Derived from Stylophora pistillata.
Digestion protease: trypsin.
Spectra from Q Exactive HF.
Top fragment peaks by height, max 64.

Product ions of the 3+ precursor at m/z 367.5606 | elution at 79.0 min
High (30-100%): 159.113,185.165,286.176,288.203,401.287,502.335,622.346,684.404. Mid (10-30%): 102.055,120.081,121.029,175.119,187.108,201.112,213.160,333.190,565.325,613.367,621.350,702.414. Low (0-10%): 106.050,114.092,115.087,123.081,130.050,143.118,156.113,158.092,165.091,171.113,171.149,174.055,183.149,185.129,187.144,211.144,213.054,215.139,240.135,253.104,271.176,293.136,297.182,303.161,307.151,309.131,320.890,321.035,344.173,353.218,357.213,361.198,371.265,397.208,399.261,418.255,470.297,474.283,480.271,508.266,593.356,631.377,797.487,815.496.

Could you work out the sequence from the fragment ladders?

The precursor's neutral mass is 1099.660 Da, given m/z 367.5606 and charge 3+.

Start at 19.018 (water plus a proton) and follow the y series from the C-terminus:
y1 175.119: +156.101 = R
y2 288.203: +113.084 = L/I
y3 401.287: +113.084 = L/I
y4 502.335: +101.048 = T
y5 631.377: +129.042 = E
y6 702.414: +71.037 = A
y7 815.496: +113.082 = L/I
Taking the last y ion from MH+ leaves 285.17 = an unread stretch

The b ions, taken from the N-terminus, build up from a proton (1.007):
b2 187.108: +186.101 = tentatively S + V, order unknown
b3 286.176: +99.068 = V
b4 399.261: +113.085 = L/I
b5 470.297: +71.036 = A

That gives [186.101 Da]VLAETLLR; these steps do not settle the rest. L stands for leucine or isoleucine, which have the same mass.

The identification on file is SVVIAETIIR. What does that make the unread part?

- SV: calculated 186.100, observed 186.101
The peptide's calculated mass is 1099.660 Da.

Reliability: 99%
Fragment ions:
m/z 102.06: imm. E
m/z 158.09: y1-NH3+
m/z 159.11: a2+
m/z 175.12: y1+
m/z 185.13: int(IA)
m/z 185.17: int(VI-CO)
m/z 187.11: b2+
m/z 187.14: int(TI-CO)
m/z 213.16: int(VI)
m/z 215.14: int(TI)
m/z 271.18: y2-NH3+
m/z 286.18: b3+
m/z 288.20: y2+
m/z 371.27: a4+
m/z 399.26: b4+
m/z 401.29: y3+
m/z 470.30: b5+
m/z 502.34: y4+
m/z 613.37: y5-H2O+
m/z 631.38: y5+
m/z 684.40: y6-H2O+
m/z 702.41: y6+
m/z 797.49: y7-H2O+
m/z 815.50: y7+